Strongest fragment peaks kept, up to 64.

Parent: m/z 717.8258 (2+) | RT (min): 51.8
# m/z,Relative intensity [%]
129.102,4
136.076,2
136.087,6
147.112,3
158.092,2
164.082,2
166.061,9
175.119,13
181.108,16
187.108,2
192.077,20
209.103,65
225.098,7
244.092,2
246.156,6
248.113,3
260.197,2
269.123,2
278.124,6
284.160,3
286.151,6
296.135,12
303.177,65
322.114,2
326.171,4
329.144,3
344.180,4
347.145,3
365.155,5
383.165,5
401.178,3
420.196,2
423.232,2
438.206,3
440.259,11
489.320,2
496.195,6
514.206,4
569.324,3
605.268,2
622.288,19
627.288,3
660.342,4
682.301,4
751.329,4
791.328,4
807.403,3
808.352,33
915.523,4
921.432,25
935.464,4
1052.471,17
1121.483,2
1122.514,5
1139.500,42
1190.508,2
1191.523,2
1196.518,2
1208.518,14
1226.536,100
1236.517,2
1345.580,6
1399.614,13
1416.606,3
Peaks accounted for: 158.092: y1-NH3; 175.119: y1; 181.108: a2; 209.103: b2; 225.098: HS internal; 244.092: DQ internal; 278.124: b3-H2O; 286.151: y2-NH3; 296.135: b3; 303.177: y2; 365.155: b4-H2O; 383.165: b4; 401.178: y3-NH3; 496.195: b5-H2O; 514.206: b5; 605.268: y5-NH3; 622.288: y5; 627.288: b6; 682.301: y12 2+; 751.329: y6; 791.328: y7-NH3; 808.352: y7; 921.432: y8; 1052.471: y9; 1121.483: y10-H2O; 1139.500: y10; 1208.518: y11-H2O; 1226.536: y11; 1345.580: y12-H2O
Best match: AHSSMLGEGFDQR
Conf.: near certain
Runners-up: n/a
Modified residues: none
Monoisotopic mass: 1433.6358 Da
Precursor error: +0.9 ppm
Intensity explained: 77%
Bond coverage: 10 of 12
Neutral mass: 1433.637 Da

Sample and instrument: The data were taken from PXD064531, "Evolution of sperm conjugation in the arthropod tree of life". The sample: organism: Cuerna striata; material: spermatostyles (pooled from several males); extract: SDS-PAGE gel slice, in-gel tryptic digest; fraction: gel slice 4. Protease: trypsin. For these measurements the instrument was Orbitrap Fusion Lumos.